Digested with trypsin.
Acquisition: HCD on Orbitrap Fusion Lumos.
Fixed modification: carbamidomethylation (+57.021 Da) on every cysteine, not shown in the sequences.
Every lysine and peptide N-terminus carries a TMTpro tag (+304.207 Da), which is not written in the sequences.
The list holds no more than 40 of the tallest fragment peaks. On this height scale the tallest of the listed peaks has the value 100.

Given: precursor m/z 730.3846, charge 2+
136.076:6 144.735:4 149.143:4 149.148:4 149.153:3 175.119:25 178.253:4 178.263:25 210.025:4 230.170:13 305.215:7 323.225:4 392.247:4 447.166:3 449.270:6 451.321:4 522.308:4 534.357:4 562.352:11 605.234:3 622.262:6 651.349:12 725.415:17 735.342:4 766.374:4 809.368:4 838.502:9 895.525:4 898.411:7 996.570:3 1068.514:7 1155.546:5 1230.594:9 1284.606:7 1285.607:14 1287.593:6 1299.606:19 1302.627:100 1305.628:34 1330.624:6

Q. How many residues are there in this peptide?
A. The peptide has 10 residues.

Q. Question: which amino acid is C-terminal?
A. Arginine, symbol R.

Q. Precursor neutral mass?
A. 1458.755 Da, found by subtracting 1.00728 from the m/z and multiplying the difference by 2.

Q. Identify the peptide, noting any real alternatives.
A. SGLYLGTCER
Confidence: 99%

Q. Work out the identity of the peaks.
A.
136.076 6 immonium Y
144.735 4 unassigned
149.143 4 unassigned
149.148 4 unassigned
149.153 3 unassigned
175.119 25 y1
178.253 4 unassigned
178.263 25 unassigned
210.025 4 unassigned
230.170 13 unassigned
305.215 7 tag ion
323.225 4 unassigned
392.247 4 b1
447.166 3 y3-NH3
449.270 6 b2
451.321 4 unassigned
522.308 4 unassigned
534.357 4 a3
562.352 11 b3
605.234 3 y5-NH3
622.262 6 y5
651.349 12 unassigned
725.415 17 b4
735.342 4 y6
766.374 4 unassigned
809.368 4 unassigned
838.502 9 b5
895.525 4 b6
898.411 7 y7
996.570 3 b7
1068.514 7 y9
1155.546 5 unassigned
1230.594 9 unassigned
1284.606 7 unassigned
1285.607 14 unassigned
1287.593 6 unassigned
1299.606 19 unassigned
1302.627 100 unassigned
1305.628 34 unassigned
1330.624 6 unassigned